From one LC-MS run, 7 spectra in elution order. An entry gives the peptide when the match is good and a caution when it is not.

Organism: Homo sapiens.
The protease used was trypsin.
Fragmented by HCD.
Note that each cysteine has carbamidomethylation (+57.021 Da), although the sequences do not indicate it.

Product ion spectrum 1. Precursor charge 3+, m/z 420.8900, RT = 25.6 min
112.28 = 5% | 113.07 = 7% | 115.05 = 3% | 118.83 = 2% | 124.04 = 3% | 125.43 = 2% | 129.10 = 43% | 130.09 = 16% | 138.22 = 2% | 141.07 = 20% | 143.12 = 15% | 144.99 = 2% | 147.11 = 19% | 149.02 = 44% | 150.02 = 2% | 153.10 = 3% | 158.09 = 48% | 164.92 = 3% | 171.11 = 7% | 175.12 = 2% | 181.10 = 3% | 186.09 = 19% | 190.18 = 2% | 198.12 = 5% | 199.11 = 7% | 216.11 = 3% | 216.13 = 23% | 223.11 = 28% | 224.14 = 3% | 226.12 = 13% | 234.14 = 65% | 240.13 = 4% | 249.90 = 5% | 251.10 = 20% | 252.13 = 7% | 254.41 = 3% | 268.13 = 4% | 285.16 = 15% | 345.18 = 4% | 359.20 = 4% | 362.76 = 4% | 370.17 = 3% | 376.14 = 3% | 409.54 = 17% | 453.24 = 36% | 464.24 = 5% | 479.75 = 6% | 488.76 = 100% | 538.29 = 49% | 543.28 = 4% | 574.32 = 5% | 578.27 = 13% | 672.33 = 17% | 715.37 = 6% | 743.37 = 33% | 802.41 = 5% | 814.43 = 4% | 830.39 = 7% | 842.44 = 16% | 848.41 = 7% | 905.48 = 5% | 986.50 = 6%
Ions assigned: y1 +K (147.11); y2 +S (234.14); y8 (905.48); y8++ (453.24); y9++ +A (488.76); y10++ +V (538.29); b2 +NA (186.09); b3 +V (285.16); y1-H2O (129.10); y1-NH3 (130.09); y2-H2O (216.13); y3-H2O (345.18); y9-H2O++ (479.75); b3-NH3 (268.13); a2 (158.09); internal AV-CO (143.12); internal AV (171.11)
Proposed peptide: NAVAGVRETESK
Confidence: secure
Mods: none; Elemental formula: C51H89N17O20; Calculated monoisotopic mass: 1259.6470 Da; Precursor error: +0.9 ppm; From protein: Collectin-11 (COLEC11, Q9BWP8)

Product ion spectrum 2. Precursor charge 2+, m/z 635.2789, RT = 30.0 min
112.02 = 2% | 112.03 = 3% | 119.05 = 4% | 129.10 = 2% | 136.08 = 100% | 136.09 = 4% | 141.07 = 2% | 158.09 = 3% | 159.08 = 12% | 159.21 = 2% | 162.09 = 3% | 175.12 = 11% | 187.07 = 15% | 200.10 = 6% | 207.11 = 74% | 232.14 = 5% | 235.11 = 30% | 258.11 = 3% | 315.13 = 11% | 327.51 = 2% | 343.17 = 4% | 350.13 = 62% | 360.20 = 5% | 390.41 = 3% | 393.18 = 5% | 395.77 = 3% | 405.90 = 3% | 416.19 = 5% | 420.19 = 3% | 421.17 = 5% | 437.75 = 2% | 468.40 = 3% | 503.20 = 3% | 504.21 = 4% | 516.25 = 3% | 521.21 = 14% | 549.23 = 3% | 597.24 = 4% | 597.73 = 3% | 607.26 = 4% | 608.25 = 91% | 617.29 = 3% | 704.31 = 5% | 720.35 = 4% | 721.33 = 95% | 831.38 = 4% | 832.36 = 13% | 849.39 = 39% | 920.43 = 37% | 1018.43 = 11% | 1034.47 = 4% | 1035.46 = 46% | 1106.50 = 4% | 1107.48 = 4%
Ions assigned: y1 +R (175.12); y2 +G (232.14); y4 +CQ(deam) (521.21); y5 +S (608.25); y6 +L (721.33); y7 +Q (849.39); y8 +A (920.43); y9 +D (1035.46); y10 +A (1106.50); b2 +YA (235.11); b3 +D (350.13); b4 +A (421.17); b5 +Q (549.23); y1-NH3 (158.09); y3-H2O (343.17); y4-H2O (503.20); y6-NH3 (704.31); y7-H2O (831.38); y7-NH3 (832.36); y7-H2O++ (416.19); y9-NH3 (1018.43); a2 (207.11); a4 (393.18); internal AD-CO (159.08); internal AD (187.07); internal AQ (200.10); internal ADA (258.11); internal DAQ (315.13); Imm-Y (136.08)
Proposed peptide: YADAQLSCQ(deam)GR
Confidence: secure
Mods: deamidation on Q9; Elemental formula: C51H80N16O20S; Calculated monoisotopic mass: 1268.5456 Da; Precursor error: -1.8 ppm; From protein: Collectin-11 (COLEC11, Q9BWP8)

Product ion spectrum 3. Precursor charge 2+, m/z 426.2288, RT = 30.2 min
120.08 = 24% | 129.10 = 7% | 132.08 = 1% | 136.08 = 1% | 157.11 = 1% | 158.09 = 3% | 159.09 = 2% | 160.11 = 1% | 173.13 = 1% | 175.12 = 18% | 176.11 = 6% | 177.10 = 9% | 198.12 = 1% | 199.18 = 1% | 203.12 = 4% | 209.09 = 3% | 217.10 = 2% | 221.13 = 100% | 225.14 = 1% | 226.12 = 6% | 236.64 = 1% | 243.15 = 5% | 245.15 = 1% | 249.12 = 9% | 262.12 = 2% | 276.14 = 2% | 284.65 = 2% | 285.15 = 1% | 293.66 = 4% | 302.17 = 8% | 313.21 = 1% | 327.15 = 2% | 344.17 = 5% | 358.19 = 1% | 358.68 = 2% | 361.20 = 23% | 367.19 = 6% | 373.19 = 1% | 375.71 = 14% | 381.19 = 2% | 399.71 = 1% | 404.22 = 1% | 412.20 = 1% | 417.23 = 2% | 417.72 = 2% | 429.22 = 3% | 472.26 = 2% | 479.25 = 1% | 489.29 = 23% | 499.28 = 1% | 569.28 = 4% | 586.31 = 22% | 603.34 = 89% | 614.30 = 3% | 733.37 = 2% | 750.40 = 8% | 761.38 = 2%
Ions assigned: y1 +R (175.12); y2 +W (361.20); y3 +K (489.29); y4 +N (603.34); y4++ (302.17); y5 +F (750.40); y5++ (375.71); b2 +TF (249.12); y1-H2O (157.11); y1-NH3 (158.09); y2-NH3 (344.17); y3-NH3 (472.26); y4-NH3 (586.31); y4-NH3++ (293.66); y5-NH3 (733.37); y5-NH3++ (367.19); a2 (221.13); precursor-H2O++ (417.23); precursor-NH3++ (417.72); internal NK (243.15); internal FN (262.12); internal NKW (429.22); Imm-F (120.08); Imm-W (159.09)
Proposed peptide: TFNKWR
Confidence: secure
Mods: none; Elemental formula: C40H58N12O9; Calculated monoisotopic mass: 850.4450 Da; Precursor error: -2.3 ppm; From protein: Collectin-11 (COLEC11, Q9BWP8)

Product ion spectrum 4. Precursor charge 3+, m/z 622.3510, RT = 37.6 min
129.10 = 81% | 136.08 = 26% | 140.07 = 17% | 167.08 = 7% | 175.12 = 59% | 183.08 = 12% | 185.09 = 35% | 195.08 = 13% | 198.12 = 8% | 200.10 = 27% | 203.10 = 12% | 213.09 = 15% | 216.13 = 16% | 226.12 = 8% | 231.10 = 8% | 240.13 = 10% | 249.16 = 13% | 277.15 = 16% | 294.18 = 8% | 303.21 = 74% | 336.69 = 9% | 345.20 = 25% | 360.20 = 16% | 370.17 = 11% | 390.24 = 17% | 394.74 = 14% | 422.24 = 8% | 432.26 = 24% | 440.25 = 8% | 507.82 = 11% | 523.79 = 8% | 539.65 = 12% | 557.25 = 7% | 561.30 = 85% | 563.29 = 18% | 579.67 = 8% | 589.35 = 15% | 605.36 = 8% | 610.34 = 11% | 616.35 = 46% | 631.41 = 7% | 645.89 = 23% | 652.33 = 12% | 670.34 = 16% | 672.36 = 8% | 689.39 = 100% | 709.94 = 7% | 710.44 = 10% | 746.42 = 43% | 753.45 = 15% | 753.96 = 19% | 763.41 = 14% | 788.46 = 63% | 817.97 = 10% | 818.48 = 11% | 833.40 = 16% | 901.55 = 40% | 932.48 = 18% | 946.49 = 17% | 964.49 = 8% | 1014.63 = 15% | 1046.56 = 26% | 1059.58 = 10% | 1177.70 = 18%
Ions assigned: y1 +R (175.12); y2 +K (303.21); y3 +E (432.26); y4 +E (561.30); y5 +K (689.39); y5++ (345.20); y6 +V (788.46); y6++ (394.74); y7 +L (901.55); y8 +L (1014.63); y8++ (507.82); y9 +Y (1177.70); y9++ (589.35); y10++ +I (645.89); y11++ +K (709.94); y12++ +S (753.45); y13++ +E (817.97); b2 +ET (231.10); b8 (964.49); y5-NH3 (672.36); y5-NH3++ (336.69); b2-H2O (213.09); b5-H2O (557.25); b6-H2O (670.34); b7-H2O (833.40); b8-H2O (946.49); b9-H2O (1059.58); a2 (203.10); precursor-H2O+++ (616.35); internal SK-H2O (198.12); internal SK (216.13); internal IY-CO (249.16); internal IY (277.15); internal IYL (390.24); Imm-Y (136.08); y11++ iso1 (710.44); y12++ iso1 (753.96); y13++ iso1 (818.48)
Proposed peptide: ETESKIYLLVKEEKR
Confidence: secure
Mods: none; Elemental formula: C83H141N21O27; Calculated monoisotopic mass: 1864.0306 Da; Precursor error: +0.3 ppm; From protein: Collectin-11 (COLEC11, Q9BWP8)

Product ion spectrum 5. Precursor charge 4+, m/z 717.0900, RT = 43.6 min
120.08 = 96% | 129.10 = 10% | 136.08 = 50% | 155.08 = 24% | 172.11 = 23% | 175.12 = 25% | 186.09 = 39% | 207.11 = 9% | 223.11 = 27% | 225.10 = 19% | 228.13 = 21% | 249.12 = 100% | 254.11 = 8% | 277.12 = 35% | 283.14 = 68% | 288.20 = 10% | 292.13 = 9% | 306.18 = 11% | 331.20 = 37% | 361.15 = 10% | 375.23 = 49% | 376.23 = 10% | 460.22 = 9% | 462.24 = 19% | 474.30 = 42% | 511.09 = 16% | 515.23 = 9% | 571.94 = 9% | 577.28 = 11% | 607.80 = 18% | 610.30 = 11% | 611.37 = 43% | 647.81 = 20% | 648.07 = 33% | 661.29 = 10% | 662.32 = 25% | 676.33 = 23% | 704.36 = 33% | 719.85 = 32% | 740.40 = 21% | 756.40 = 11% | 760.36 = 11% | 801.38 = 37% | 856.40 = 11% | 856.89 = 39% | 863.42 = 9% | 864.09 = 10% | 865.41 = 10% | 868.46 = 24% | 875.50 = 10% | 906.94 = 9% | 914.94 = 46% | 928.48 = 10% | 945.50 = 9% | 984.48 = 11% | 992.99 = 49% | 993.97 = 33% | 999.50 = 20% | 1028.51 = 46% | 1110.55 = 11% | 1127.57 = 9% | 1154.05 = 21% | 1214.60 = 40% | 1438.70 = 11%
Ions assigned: y1 +R (175.12); y2 +L (288.20); y3 +S (375.23); y4 +V (474.30); y5 +H (611.37); y5++ (306.18); y6 +E (740.40); y7 +Q (868.46); y8 +M (999.50); y9 +Q (1127.57); y10 +S (1214.60); y10++ (607.80); y11++ +H (676.33); y12 +S (1438.70); y12++ (719.85); y13++ +Y (801.38); y14++ +Q (865.41); y14+++ (577.28); y15++ +V (914.94); y15+++ (610.30); y17++ +GV (992.99); y17+++ (662.32); y18++ +A (1028.51); y23+++ (863.42); y23++++ (647.81); b2 +FE (277.12); y9-NH3 (1110.55); y14-H2O++ (856.40); y14-NH3++ (856.89); y17-NH3++ (984.48); a2 (249.12); internal PG (155.08); internal SH (225.10); internal VQ (228.13); internal PGQ (283.14); internal QY (292.13); Imm-F (120.08); Imm-Y (136.08); y23++++ iso1 (648.07)
Proposed peptide: FEPGQSYAGVVQYSHSQMQEHVSLR as its M+1 isotope
Confidence: probable
Mods: none; Elemental formula: C125H186N36O40S; Calculated monoisotopic mass: 2863.3348 Da; From protein: Collagen alpha-1(VI) chain (COL6A1, P12109)

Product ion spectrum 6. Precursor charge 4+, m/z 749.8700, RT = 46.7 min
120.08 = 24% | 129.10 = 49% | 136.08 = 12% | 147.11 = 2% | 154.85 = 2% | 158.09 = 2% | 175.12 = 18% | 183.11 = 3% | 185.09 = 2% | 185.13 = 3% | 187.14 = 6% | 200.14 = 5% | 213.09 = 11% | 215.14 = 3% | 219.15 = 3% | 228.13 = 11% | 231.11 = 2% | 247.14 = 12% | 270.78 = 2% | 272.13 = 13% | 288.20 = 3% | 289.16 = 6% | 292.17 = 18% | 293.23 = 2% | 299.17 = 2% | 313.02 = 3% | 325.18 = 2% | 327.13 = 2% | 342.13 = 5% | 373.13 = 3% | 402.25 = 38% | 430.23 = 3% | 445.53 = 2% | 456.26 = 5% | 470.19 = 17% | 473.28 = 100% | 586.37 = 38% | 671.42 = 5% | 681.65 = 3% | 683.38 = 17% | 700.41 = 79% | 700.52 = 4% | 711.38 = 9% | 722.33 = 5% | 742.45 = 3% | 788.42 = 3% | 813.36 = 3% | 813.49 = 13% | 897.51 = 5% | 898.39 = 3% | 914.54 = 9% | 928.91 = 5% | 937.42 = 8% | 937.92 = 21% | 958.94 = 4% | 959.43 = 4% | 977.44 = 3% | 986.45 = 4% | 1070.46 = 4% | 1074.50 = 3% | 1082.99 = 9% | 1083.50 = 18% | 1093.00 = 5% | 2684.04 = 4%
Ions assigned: y1 +R (175.12); y2 +N (289.16); y3 +L (402.25); y4 +A (473.28); y5 +I (586.37); y6 +N (700.41); y7 +I (813.49); y8 +T (914.54); b2 +YK (292.17); y1-NH3 (158.09); y2-NH3 (272.13); y4-NH3 (456.26); y6-NH3 (683.38); y8-NH3 (897.51); b17-H2O++ (959.43); internal PS (185.09); internal IA (185.13); internal TI-CO (187.14); internal IN-CO (200.14); internal PD (213.09); internal TI (215.14); internal IN (228.13); internal NIA (299.17); internal PDE (342.13); Imm-F (120.08); Imm-Y (136.08)
Proposed peptide: YKPDEQ(deam)PSLMPHHDASTFTINIALNR
Confidence: favoured
Not ruled out: YKPDEQPSLMPHHDASTFTINIALNR as its M+1 isotope (outside chance)
From protein: Procollagen-lysine,2-oxoglutarate 5-dioxygenase 1 (PLOD1, Q02809)

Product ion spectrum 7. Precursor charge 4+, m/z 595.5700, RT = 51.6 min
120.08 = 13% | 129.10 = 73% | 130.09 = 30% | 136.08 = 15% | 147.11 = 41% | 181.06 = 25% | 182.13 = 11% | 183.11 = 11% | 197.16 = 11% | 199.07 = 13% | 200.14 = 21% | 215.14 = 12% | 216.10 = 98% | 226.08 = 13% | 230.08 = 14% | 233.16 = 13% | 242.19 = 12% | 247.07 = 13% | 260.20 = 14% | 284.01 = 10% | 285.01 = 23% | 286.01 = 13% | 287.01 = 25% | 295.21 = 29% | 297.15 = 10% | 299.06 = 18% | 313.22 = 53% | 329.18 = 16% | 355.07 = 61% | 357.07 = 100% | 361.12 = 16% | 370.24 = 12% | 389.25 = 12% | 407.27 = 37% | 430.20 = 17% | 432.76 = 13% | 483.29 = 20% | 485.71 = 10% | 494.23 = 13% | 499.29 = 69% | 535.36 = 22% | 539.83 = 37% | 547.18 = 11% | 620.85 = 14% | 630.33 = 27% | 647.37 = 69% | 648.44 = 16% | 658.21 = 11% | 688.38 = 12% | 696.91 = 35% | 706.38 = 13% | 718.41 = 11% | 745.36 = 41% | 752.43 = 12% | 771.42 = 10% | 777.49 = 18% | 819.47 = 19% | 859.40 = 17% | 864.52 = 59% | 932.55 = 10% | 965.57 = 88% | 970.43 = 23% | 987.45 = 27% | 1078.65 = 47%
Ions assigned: y1 +K (147.11); y2 +I (260.20); y3 +F (407.27); y4 +K (535.36); y5 +L (648.44); y6 +E (777.49); y7 +S (864.52); y7++ (432.76); y8 +T (965.57); y8++ (483.29); y9 +L (1078.65); y9++ (539.83); y11++ +SQ (647.37); y12++ +V (696.91); b2 +KA (200.14); b3 +I (313.22); b4 +G (370.24); b5 +E (499.29); b6 +M (630.33); b7 +D (745.36); b8 +N (859.40); b8++ (430.20); b9 +Q (987.45); b9++ (494.23); y1-H2O (129.10); y1-NH3 (130.09); y2-H2O (242.19); y3-H2O (389.25); y13-NH3++ (752.43); b2-H2O (182.13); b2-NH3 (183.11); b3-H2O (295.21); b9-NH3 (970.43); b9-NH3++ (485.71); internal LT (215.14); internal SQ (216.10); internal DN (230.08); internal MD (247.07); internal SQL (329.18); internal MDN (361.12); Imm-F (120.08)
Proposed peptide: KAIGEMDNQVSQLTSELKFIK
Confidence: secure
Mods: none; Elemental formula: C104H175N27O34S; Calculated monoisotopic mass: 2378.2515 Da; Precursor error: -0.3 ppm; From protein: Collectin-11 (COLEC11, Q9BWP8)